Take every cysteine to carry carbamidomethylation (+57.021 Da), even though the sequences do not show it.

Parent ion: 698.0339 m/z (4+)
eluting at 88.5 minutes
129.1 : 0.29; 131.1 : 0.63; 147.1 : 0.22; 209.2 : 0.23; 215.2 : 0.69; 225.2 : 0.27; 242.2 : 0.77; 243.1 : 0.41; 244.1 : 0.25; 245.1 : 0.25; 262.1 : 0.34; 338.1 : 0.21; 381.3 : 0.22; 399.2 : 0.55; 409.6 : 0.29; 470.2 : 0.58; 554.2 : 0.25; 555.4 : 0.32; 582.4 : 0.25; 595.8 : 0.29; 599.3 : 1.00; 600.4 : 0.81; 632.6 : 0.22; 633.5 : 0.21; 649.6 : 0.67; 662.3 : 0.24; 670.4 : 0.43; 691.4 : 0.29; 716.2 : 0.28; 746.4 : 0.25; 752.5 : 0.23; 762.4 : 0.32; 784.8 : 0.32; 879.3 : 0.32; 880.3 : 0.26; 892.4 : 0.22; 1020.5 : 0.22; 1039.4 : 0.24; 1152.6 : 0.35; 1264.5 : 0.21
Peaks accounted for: 147.1 [y1+]; 262.1 [y2+]; 554.2 [y4+]; 691.4 [y5+]; 762.4 [y6+]; 1020.5 [y8+]; 242.2 [b2+]; 129.1 [y1-H2O+]; 245.1 [y2-NH3+]; 225.2 [b2-NH3+]; 632.6 [y10++ or b10-H2O++]; 1264.5 [y10+ or b20++]
Leading candidate: LQVVS(+79.97)HET(+79.97)DINEDEEEAHYEDK (prob. 0.90)
Modified residues: phosphorylation on S5 and phosphorylation on T8 | Precursor mass error: +9.8 ppm | Matched intensity: 25% | Bond coverage: 7 of 21 | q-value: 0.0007

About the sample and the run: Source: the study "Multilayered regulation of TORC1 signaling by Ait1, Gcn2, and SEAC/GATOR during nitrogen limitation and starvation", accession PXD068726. Origin (species): Saccharomyces cerevisiae. Enzyme: trypsin. The instrument in this experiment was Orbitrap Fusion Lumos. Low-resolution MS/MS; allow 0.5 m/z on fragment masses.